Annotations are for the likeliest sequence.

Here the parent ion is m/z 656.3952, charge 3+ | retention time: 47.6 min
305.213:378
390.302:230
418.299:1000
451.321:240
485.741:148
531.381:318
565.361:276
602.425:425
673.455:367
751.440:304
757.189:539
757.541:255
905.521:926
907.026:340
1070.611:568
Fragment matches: 418.299 (b1), 305.213 (whole tag), 673.455 (b4), 531.381 (b2), 751.440 (y3), 565.361 (y2), 451.321 (y1), 390.302 (a1)
Putative peptide: (+304.21)-LIAAQTGTRWNK(+304.21)
Probability: 99%
Precursor error: +1.4 ppm
Backbone bonds with an ion: 6 of 11
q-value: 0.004
Source protein: Ubiquitin-like protein 5 (UBL5, Q9BZL1)
Species: Homo sapiens

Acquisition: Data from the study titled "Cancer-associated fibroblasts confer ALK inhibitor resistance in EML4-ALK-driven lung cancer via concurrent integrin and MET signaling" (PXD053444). This one is from Homo sapiens. The sample: run type: fraction series; extract: whole proteome (no phospho-enrichment); tmt channels: vehicle (DMSO) or ALK inhibitor (AL1), monoculture or coculture with fibroblasts, 4 replicates each; fraction: 05. For digestion, trypsin was used. MS used: Q Exactive.